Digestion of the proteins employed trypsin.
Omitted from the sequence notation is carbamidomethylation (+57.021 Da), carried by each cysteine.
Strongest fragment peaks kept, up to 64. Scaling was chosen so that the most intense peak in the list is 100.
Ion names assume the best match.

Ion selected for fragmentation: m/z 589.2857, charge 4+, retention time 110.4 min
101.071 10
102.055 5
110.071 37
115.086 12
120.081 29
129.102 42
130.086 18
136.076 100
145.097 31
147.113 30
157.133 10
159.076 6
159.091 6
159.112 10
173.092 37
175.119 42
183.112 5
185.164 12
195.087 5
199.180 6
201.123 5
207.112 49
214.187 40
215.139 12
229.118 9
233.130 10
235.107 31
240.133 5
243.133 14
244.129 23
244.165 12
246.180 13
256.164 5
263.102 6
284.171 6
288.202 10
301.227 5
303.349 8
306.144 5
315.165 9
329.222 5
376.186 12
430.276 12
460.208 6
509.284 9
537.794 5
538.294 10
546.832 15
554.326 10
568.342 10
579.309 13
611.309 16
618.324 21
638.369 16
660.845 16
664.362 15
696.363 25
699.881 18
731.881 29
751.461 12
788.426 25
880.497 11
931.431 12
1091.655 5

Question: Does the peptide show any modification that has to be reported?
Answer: Yes, it carries oxidation on M12.

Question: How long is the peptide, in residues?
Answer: Residues: 22.

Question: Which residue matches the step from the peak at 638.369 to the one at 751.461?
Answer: Difference 113.092, in line with leucine or isoleucine (L/I) (residue mass 113.084).

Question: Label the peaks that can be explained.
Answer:
- y1 +R, 175.119
- y4 +ALA, 430.276
- y5++ +H, 284.171
- y6 +A, 638.369
- y7 +I, 751.461
- y8 +E, 880.497
- y9++ +H, 509.284
- y10++ +G, 537.794
- y11++ +M[Oxidation], 611.309
- y12++ +V, 660.845
- y13++ +A, 696.363
- y14++ +A, 731.881
- y15++ +L, 788.426
- b2 +YA, 235.107
- b3 +A, 306.144
- y11-CH4SO++, 579.309
- y13-CH4SO++, 664.362
- y14-CH4SO++, 699.881
- a2, 207.112
- int(GH), 195.087
- int(EL-CO), 215.139
- int(EL), 243.133
- int(LAA), 256.164
- immonium E, 102.055
- immonium H, 110.071
- immonium Y, 136.076

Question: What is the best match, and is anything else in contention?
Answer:
* YAANDDELAAVM[Oxidation]GHEIAHALAR, probability 0.99

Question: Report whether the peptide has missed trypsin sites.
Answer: Count: 0.

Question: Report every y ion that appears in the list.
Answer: y1, y4, y5, y6, y7, y8, y9, y10, y11, y12, y13, y14 and y15.

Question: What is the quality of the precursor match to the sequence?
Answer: The mass error is +0.7 ppm, as the calculated m/z is 589.2853.

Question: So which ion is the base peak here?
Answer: m/z 136.076 is assigned as immonium Y, that is, the immonium ion of tyrosine.